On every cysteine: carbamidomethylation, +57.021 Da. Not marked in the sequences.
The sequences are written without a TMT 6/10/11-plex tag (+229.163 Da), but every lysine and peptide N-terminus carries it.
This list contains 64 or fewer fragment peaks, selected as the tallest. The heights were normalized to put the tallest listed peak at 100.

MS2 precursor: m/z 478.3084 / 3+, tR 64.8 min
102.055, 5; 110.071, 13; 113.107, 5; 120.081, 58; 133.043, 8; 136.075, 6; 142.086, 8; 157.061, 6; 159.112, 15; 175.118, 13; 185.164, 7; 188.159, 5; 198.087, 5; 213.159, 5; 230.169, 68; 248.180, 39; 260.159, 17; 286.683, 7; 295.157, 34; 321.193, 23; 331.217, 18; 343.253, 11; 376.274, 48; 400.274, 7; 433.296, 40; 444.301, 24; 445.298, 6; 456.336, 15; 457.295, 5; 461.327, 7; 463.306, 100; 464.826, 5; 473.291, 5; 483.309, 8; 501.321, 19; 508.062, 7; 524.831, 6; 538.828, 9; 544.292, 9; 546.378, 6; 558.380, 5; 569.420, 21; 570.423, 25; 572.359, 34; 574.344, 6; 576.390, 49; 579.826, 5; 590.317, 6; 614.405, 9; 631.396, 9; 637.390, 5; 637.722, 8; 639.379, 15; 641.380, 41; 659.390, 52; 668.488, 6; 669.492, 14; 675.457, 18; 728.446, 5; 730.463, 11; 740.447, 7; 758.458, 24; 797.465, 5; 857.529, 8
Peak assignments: cleaved tag (230.169); b1 (331.217); y1 (376.274); b2 (444.301); y2-H2O (445.298); y2 (463.306); y3-H2O (558.380); b3 (572.359); y3 (576.390); a4 (631.396); b4-H2O (641.380); b4 (659.390); y4 (675.457); a5 (730.463); b5-H2O (740.447); b5 (758.458); b6 (857.529)
Leading candidate: TLQSVVLSK (prob. 99%)
Mods: only the fixed ones
Mass error: -2.3 ppm
Explained intensity: 48%
Bond coverage: 8 of 8
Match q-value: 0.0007
Protein: DNA mismatch repair protein Msh2 (Msh2, P43247)
Location: 74-82
Measured neutral mass: 1431.903 Da
Stretches of unproven order: none

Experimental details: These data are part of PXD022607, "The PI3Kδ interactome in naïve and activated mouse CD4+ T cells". Biological source: Mus musculus. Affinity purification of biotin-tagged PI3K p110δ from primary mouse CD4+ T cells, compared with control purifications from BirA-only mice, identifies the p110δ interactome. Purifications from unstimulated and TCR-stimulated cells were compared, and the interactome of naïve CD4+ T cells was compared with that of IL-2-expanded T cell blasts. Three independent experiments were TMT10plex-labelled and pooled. Sample details: material: CD4+ T cell blasts; extract: streptavidin affinity purification; mixed: p110δ-AviTag vs control pull-down, unstimulated vs TCR-stimulated. Enzyme used for proteolysis: trypsin. Spectra were recorded on Q Exactive Plus using HCD fragmentation.